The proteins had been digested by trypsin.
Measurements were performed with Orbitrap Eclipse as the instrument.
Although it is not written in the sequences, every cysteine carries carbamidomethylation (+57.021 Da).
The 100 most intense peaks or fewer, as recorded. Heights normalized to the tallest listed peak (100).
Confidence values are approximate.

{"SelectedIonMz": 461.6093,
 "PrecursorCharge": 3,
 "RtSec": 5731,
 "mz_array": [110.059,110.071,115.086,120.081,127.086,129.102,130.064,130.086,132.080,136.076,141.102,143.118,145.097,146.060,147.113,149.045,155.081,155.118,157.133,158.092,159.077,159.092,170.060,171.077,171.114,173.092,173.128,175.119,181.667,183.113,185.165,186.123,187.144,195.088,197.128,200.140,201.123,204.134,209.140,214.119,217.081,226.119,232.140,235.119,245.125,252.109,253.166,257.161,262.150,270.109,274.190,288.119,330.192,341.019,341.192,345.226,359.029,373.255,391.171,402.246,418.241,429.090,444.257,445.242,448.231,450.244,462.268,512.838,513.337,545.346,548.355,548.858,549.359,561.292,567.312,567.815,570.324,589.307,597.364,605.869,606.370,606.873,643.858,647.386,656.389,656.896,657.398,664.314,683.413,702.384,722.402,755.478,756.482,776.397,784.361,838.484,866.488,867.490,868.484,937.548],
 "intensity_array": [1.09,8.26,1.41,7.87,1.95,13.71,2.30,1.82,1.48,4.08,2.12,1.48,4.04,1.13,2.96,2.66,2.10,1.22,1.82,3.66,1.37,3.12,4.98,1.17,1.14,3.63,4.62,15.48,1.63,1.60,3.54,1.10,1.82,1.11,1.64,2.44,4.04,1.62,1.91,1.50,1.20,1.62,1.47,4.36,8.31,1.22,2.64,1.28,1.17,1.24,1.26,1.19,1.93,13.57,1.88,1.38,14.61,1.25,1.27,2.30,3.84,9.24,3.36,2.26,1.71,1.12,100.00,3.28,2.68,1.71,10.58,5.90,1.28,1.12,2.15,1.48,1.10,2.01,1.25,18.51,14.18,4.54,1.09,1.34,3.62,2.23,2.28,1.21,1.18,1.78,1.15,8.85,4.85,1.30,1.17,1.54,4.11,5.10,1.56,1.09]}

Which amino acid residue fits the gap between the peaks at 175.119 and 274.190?
Gap: 99.071 | Match: valine (V) | Residue mass: 99.068

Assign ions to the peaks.
605.869  y11(2+)
175.119  y1
606.370  y11(2+) M+1
548.355  y10(2+)
755.478  y7
548.858  y10(2+) M+1
756.482  y7 M+1
606.873  y11(2+) M+2
145.097  a2
158.092  y1-17
173.092  b2
656.389  y12(2+)
512.838  y9(2+)
513.337  y9(2+) M+1
657.398  y12(2+) M+2
656.896  y12(2+) M+1
155.081  b2-18
545.346  y5
838.484  b8
647.386  y12-18(2+)
257.161  y2-17
549.359  y10(2+) M+2
274.190  y2
373.255  y3
597.364  y11-17(2+)
270.109  b3-18
288.119  b3

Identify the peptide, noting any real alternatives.
ATDALRPLTAVVR
Probability correct: 99%